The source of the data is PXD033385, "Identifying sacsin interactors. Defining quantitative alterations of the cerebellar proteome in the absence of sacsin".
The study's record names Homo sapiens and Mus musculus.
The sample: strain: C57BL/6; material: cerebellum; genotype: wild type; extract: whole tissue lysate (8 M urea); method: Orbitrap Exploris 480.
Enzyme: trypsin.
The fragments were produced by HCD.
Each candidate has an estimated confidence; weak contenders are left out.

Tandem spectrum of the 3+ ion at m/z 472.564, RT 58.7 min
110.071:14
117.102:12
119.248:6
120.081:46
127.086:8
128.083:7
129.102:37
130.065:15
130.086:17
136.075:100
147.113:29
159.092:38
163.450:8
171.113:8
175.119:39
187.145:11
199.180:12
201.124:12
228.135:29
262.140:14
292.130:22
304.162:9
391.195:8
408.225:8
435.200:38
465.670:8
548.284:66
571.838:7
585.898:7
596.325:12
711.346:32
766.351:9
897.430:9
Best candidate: VQYQWYLMER
Assignment confidence: 99%
Formula: C66H94N16O17S | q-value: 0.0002 | Source protein: NADH dehydrogenase [ubiquinone] 1 alpha subcomplex subunit 1 (Ndufa1, O35683) | Position in protein: 41-50 | Protein's organism: Mus musculus | Observed mass: 1414.670 Da | Residues the ladder does not order: V1-Q2
Peak identities:
y1: 175.119
y2: 304.162
y3: 435.200
y4: 548.284
y5: 711.346
y6: 897.430
b2: 228.135
b3: 391.195
QY internal: 292.130
imm(Y): 136.075
imm(W): 159.092